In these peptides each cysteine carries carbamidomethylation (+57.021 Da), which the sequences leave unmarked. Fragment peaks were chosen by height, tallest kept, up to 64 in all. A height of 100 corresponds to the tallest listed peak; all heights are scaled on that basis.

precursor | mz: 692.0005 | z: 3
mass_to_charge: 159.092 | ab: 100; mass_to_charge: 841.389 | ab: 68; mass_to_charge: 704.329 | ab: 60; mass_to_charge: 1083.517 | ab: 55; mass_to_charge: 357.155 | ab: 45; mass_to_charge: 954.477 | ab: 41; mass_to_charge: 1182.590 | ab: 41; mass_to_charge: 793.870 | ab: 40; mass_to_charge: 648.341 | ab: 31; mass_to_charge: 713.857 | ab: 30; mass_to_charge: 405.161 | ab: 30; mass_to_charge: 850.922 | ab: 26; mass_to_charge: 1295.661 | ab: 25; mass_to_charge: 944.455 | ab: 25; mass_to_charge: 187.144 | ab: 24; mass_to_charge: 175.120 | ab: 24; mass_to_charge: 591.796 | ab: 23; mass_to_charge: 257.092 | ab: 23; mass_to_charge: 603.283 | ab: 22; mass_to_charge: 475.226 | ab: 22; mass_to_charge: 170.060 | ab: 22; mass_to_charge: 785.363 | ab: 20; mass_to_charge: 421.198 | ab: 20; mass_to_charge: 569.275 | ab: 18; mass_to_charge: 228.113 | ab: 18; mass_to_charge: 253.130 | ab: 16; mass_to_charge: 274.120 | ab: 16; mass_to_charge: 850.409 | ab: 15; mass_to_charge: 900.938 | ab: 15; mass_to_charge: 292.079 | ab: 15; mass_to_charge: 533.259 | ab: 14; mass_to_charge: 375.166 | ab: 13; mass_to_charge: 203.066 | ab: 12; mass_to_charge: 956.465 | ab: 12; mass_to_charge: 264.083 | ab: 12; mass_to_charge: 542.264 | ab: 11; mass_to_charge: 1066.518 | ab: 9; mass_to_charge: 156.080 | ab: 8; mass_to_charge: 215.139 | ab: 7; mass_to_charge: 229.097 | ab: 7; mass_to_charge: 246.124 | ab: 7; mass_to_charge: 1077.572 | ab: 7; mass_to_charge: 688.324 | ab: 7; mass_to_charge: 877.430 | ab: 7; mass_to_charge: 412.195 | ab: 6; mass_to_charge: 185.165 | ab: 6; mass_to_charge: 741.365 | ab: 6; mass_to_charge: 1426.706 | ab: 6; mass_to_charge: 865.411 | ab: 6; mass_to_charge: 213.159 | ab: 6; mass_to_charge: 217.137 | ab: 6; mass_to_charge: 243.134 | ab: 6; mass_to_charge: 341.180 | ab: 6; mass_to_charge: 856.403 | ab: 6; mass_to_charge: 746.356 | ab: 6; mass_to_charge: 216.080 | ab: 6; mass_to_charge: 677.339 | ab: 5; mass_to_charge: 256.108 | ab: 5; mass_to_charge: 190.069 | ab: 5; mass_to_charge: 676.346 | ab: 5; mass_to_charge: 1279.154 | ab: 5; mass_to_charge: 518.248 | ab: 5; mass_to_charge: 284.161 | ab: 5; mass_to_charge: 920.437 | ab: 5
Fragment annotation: y1 +R (175.120), y4 +GQD (475.226), y5 +Q (603.283), y6 +T (704.329), y7 +H (841.389), y7++ (421.198), y8 +L (954.477), y9 +E (1083.517), y9++ (542.264), y10 +V (1182.590), y10++ (591.796), y11 +L (1295.661), y11++ (648.341), y12 +M (1426.706), y12++ (713.857), y13++ +C (793.870), y14++ +L (850.409), y15++ +T (900.938), y16++ +S (944.455), b2 +WS (274.120), b3 +T (375.166), y7-H2O++ (412.195), y9-H2O++ (533.259), y13-NH3++ (785.363), b2-H2O (256.108), b3-H2O (357.155), a2 (246.124), internal LV-CO (185.165), internal TL-CO (187.144), internal LV (213.159), internal TL (215.139), internal EL (243.134), internal CM-CO (264.083), internal CM (292.079), internal LCM (405.161), internal LCML (518.248), imm. W (159.092)
Candidates:
1) WSTLCMLVELHTQGQDR: 99%
Molecular formula: C88H140N26O28S2 | Precursor error: +1.2 ppm | Matched intensity: 78% | Protein match: CREB-binding protein (CREBBP, Q92793) | Protein positions: 1686-1702 | Organism: Homo sapiens | Order not shown by the fragments: G14-D16

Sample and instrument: The sample was obtained from Homo sapiens. The sample: strain: LoVo. Peptides were produced with trypsin as the protease. Fragmentation mode: HCD.